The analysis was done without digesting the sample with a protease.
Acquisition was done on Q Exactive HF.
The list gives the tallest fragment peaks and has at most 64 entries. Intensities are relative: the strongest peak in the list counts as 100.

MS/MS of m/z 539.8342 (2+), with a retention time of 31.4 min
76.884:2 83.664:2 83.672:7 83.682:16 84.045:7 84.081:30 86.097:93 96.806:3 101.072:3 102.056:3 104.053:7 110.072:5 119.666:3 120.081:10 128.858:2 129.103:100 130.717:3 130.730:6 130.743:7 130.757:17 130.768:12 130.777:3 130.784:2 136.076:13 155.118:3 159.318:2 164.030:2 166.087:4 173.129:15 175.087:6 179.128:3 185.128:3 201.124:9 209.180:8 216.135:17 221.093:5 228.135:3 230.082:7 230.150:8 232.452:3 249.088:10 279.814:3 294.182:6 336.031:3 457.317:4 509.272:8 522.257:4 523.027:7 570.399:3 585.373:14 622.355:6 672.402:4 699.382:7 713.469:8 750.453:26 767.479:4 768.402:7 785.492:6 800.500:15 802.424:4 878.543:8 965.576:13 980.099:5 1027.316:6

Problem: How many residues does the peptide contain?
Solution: 9 residues in total.

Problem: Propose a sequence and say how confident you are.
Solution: ISKKINTKF
ID confidence: confident
Alternative assignments: none found

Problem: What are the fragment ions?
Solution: 166.087 y1, 294.182 y2, 509.272 y4, 622.355 y5, 750.453 y6, 878.543 y7, 965.576 y8, 201.124 b2, 457.317 b4, 570.399 b5, 785.492 b7, 767.479 b7-H2O, 173.129 a2, 84.081 imm. K-NH3, 86.097 imm. L/I, 120.081 imm. F